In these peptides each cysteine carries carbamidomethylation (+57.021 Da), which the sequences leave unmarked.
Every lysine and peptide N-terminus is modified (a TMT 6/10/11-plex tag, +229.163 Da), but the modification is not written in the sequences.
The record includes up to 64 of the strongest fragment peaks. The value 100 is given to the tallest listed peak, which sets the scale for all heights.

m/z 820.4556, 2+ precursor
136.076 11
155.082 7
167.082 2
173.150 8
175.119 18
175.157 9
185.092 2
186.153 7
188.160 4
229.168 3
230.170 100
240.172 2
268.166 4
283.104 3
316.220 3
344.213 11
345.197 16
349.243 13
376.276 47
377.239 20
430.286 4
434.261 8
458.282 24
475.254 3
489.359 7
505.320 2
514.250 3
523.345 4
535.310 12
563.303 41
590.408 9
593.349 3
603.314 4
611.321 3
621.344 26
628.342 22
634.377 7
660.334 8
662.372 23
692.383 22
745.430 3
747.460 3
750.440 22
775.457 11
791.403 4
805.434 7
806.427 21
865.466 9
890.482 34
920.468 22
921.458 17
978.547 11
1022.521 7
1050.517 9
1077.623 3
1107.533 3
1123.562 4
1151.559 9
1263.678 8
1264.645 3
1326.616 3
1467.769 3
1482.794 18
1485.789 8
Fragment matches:
376.276 → y1 +K
489.359 → y2 +I
590.408 → y3 +T
750.440 → y4 +C
865.466 → y5 +D
978.547 → y6 +L
1077.623 → y7 +V
1263.678 → y9 +GE
377.239 → b1 +F
434.261 → b2 +G
563.303 → b3 +E
662.372 → b4 +V
775.457 → b5 +L
890.482 → b6 +D
1050.517 → b7 +C
1151.559 → b8 +T
1264.645 → b9 +I
349.243 → a1
535.310 → a3
634.377 → a4
747.460 → a5
1022.521 → a7
1123.562 → a8
230.170 → cleaved tag
Sequences that fit: {"FGEVLDCTIK": 0.99}
Mods: only the fixed ones; Chemical formula: C68[13C]8H124N14[15N]2O21S; Precursor mass error: -5.5 ppm; Matched intensity: 55%; Backbone bonds with an ion: 9 of 9; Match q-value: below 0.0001; From protein: Heterogeneous nuclear ribonucleoprotein D-like isoform X1 (hnrnpdl, A0AC58GJC7); Measured neutral mass: 1638.897 Da
Likely co-fragmented peptide: DLYANNVLSGGTTMYPGIADR, charge 3, m/z 819.74; its peaks: y1 175.119, b2 458.282, b3 621.344, y6 628.342, b4 692.383, y7 791.403, b5 806.427, b6 920.468

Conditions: The sample originates from Danio rerio. Sample conditions: material: testis; time: 21 days exposure. enzyme=trypsin. Tandem mass spectra were obtained on Q Exactive.